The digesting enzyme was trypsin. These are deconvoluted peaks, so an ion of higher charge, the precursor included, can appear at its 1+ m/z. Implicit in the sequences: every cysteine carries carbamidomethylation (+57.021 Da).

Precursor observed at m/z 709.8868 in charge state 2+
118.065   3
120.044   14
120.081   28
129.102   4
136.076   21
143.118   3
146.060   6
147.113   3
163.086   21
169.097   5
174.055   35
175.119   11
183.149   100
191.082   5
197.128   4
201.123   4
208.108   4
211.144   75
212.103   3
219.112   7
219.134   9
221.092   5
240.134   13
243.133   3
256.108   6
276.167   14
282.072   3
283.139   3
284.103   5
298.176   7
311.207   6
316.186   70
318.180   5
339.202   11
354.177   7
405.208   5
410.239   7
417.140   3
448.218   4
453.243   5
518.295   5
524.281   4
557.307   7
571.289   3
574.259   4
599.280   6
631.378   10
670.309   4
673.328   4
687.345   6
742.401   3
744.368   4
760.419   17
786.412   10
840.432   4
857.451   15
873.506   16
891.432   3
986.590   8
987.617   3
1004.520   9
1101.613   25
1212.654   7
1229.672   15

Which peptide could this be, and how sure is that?
IGYNPAAVAFVPIS (prob. 99%)

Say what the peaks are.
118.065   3 [none]
120.044   14 [none]
120.081   28 [immonium F]
129.102   4 [none]
136.076   21 [immonium Y]
143.118   3 [a2+]
146.060   6 [none]
147.113   3 [none]
163.086   21 [none]
169.097   5 [none]
174.055   35 [none]
175.119   11 [none]
183.149   100 [none]
191.082   5 [none]
197.128   4 [none]
201.123   4 [y2-H2O+]
208.108   4 [none]
211.144   75 [none]
212.103   3 [none]
219.112   7 [none]
219.134   9 [y2+]
221.092   5 [none]
240.134   13 [int PAA]
243.133   3 [none]
256.108   6 [none]
276.167   14 [none]
282.072   3 [none]
283.139   3 [int NPA]
284.103   5 [none]
298.176   7 [y3-H2O+]
311.207   6 [none]
316.186   70 [y3+]
318.180   5 [int VAF]
339.202   11 [int PAAV]
354.177   7 [int NPAA]
405.208   5 [none]
410.239   7 [int PAAVA]
417.140   3 [none]
448.218   4 [b4+]
453.243   5 [none]
518.295   5 [none]
524.281   4 [none]
557.307   7 [int PAAVAF]
571.289   3 [none]
574.259   4 [none]
599.280   6 [b6-NH3+]
631.378   10 [none]
670.309   4 [none]
673.328   4 [none]
687.345   6 [b7+]
742.401   3 [none]
744.368   4 [none]
760.419   17 [none]
786.412   10 [b8+]
840.432   4 [b9-NH3+]
857.451   15 [b9+]
873.506   16 [none]
891.432   3 [none]
986.590   8 [none]
987.617   3 [none]
1004.520   9 [b10+]
1101.613   25 [none]
1212.654   7 [none]
1229.672   15 [none]